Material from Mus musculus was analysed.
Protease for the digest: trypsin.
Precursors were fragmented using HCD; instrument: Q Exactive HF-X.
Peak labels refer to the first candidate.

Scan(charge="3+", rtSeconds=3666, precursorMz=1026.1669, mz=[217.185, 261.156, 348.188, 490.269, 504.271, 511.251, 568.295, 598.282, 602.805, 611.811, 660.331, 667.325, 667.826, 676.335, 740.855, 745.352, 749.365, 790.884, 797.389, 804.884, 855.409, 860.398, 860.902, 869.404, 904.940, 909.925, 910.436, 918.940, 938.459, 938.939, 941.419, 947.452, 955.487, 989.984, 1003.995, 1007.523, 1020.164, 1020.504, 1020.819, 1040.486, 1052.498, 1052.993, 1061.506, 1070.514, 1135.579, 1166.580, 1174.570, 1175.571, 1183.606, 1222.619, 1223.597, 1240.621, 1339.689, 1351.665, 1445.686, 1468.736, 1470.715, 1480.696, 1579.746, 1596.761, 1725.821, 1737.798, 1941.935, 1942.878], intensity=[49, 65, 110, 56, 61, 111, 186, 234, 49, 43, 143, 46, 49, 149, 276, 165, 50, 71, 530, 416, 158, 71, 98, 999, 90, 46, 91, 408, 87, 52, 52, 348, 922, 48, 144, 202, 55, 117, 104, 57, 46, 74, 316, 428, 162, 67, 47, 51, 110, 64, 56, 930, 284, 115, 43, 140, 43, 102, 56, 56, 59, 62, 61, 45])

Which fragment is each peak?
* 261.156 = y2
* 348.188 = y3
* 511.251 = y4
* 598.282 = y5
* 745.352 = y6
* 955.487 = y8
* 1070.514 = y9
* 1183.606 = y10
* 1240.621 = y11
* 1339.689 = y12
* 1468.736 = y13
* 1725.821 = y15
* 1445.686 = y25++
* 660.331 = b6
* 797.389 = b7
* 1007.523 = b9
* 504.271 = b9++
* 1135.579 = b10
* 568.295 = b10++
* 1222.619 = b11
* 611.811 = b11++
* 1351.665 = b12
* 676.335 = b12++
* 1480.696 = b13
* 740.855 = b13++
* 804.884 = b14++
* 1737.798 = b15
* 869.404 = b15++
* 918.940 = b16++
* 947.452 = b17++
* 1003.995 = b18++
* 1061.506 = b19++
* 1166.580 = b21++
* 938.459 = y8-NH3
* 1052.498 = y9-H2O
* 1223.597 = y11-NH3
* 602.805 = b11-H2O++
* 667.325 = b12-H2O++
* 667.826 = b12-NH3++
* 860.398 = b15-H2O++
* 909.925 = b16-H2O++
* 938.939 = b17-NH3++
* 1052.993 = b19-NH3++
* 1020.164 = parent-H2O+++
* 860.902 = b15-H2O++ 13C
* 1020.504 = parent-H2O+++ 13C

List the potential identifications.
SVSETRHPLQSEEQEVGIDPLFSYSNK, probability 0.99

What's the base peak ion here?
m/z 869.404 is assigned as b15++, that is, the first 15 residues (SVSETRHPLQSEEQE), charge 2+.

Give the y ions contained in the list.
y2, y3, y4, y5, y6, y8, y9, y10, y11, y12, y13, y15 and y25.

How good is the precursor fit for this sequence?
The m/z should be 1026.1668 in theory, so the error is +0.1 ppm.

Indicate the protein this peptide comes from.
TBC1 domain family member 5 (Tbc1d5, Q80XQ2), residues 4 to 30; number of other genes with the same peptide: 1.